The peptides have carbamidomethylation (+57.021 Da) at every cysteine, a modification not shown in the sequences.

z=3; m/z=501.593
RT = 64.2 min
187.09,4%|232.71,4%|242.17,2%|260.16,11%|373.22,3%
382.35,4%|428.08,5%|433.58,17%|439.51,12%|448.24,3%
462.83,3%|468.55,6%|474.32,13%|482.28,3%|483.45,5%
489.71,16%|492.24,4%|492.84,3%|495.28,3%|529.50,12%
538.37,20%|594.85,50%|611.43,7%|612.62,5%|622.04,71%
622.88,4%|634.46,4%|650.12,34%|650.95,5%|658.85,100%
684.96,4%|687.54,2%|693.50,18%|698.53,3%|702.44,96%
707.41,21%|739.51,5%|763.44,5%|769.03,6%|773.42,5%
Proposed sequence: VSQIQSDHLFYR(+10)
ID confidence: very high
Mods: a heavy SILAC label on R12; Molecular formula: C61[13C]6H101N15[15N]4O20; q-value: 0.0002; Source protein: Phosphoribosylamine--glycine ligase (purD, P65895); Precursor neutral mass: 1501.757 Da; Order taken from the database: I4-Q5, S6-H8, F10-R12
Labelled peaks:
y3: 495.28
y7++: 474.32
y9++: 594.85
y10++: 658.85
y11++: 702.44
b2: 187.09
b8++: 448.24
y8-H2O++: 529.50
y11-H2O++: 693.50
y8++ or b5-H2O: 538.37

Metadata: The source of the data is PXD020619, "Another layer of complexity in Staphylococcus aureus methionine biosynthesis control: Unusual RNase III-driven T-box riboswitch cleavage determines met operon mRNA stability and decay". The sample under study is from Staphylococcus aureus subsp. aureus str. Newman. Digestion of the proteins employed trypsin. For these spectra the fragmentation method was CID. Fragment masses are of low resolution, good to about 0.5 m/z.